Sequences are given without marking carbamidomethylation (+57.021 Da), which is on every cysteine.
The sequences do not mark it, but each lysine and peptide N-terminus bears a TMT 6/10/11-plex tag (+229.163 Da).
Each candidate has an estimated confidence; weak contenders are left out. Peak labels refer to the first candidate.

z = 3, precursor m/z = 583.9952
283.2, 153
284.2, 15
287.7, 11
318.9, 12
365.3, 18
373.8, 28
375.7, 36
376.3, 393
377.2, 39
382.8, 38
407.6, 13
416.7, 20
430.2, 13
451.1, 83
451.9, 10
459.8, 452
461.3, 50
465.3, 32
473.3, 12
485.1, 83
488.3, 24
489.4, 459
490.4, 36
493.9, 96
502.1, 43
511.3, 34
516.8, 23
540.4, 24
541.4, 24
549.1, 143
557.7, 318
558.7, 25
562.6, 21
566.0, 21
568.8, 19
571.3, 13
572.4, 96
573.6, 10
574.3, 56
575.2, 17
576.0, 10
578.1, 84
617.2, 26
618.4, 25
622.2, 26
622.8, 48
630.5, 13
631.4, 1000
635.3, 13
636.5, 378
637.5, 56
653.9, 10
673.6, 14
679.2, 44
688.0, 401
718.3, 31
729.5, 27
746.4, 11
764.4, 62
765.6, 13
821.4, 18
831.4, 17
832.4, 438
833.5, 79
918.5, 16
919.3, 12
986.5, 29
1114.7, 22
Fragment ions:
ion	m/z
y1 +K	376.3
y2 +L	489.4
y3 +F	636.5
y4 +Q	764.4
y4++	382.8
y6++ +PG	459.8
y7++ +N	516.8
b2 +CA	461.3
b3 +I	574.3
b5 +GS	718.3
b6 +N	832.4
b7++ +P	465.3
b8 +G	986.5
b8++	493.9
b9++ +Q	557.7
b11++ +FL	688.0
b9-H2O++	549.1
b8-H2O++ or b8-NH3++	485.1
b4 or b10++	631.4
precursor-H2O+++	578.1
y1 isotope	377.2
y2 isotope	490.4
b3 isotope	575.2
y3 isotope	637.5
y4 isotope	765.6
b6 isotope	833.5
Hits:
- CAIGSNPGQFLK - confident
Modified residues: only the fixed ones
Formula: C72[13C]8H130N18[15N]2O21S
Error: -0.7 ppm
Backbone bonds with an ion: 9 of 11

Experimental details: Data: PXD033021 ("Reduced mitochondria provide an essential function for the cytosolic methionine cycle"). Taxonomy: Paratrimastix pyriformis. Sample details: material: cells; tmt channels: differential centrifugation subcellular fractions (LOPIT). Proteolysis: trypsin. MS instrument: Orbitrap Fusion | fragmentation: CID. Fragment masses are of low resolution, good to about 0.5 m/z.